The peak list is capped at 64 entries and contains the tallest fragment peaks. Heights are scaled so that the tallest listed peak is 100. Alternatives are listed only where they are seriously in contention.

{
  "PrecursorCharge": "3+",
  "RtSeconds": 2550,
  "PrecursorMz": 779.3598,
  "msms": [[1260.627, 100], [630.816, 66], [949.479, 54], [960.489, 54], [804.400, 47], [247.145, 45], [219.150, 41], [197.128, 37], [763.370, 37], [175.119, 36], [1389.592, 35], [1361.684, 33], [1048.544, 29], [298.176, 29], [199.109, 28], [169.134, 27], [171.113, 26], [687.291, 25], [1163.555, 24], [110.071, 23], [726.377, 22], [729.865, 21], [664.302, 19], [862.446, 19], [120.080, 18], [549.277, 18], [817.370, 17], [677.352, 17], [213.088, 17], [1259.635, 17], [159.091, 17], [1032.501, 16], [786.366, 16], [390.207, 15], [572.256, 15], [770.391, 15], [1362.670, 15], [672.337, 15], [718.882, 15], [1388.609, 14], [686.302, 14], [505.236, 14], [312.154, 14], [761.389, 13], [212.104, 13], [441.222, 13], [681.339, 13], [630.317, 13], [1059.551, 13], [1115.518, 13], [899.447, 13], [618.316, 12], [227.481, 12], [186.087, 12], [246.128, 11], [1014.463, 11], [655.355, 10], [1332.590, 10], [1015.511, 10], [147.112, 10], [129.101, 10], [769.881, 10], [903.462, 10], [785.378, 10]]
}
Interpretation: VFIGQEC(+57.02)IGGC(+57.02)TDLVN(+0.98)MHER
Estimated confidence: fairly confident, 95%
Formula: C97H154N28O33S3 | Intensity explained: 24% | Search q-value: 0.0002 | Neutral mass: 2335.058 Da | Order not shown by the fragments: V1-F2, I3-I8, G10-C11, H18-E19
Fragment assignments: b2 at 247.145, a2 at 219.150, y1 at 175.119, y12 at 1389.592, y5 at 687.291, imm(H) at 110.071, imm(F) at 120.080, b7-NH3 at 817.370, y6 at 786.366, y4 at 572.256, y12-H2O++ at 686.302, y3 at 441.222, y9 at 1115.518, y7 at 899.447, y8 at 1014.463, y11 at 1332.590

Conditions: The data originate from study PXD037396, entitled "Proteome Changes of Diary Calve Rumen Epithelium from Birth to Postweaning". In terms of species, the sample is from Bos taurus. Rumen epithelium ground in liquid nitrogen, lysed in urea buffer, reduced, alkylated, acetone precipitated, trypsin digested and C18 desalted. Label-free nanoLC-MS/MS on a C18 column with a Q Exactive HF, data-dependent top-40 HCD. The sample: strain: Holstein; material: rumen epithelium. Cleavage enzyme: trypsin. Instrument and fragmentation method: Q Exactive HF, HCD.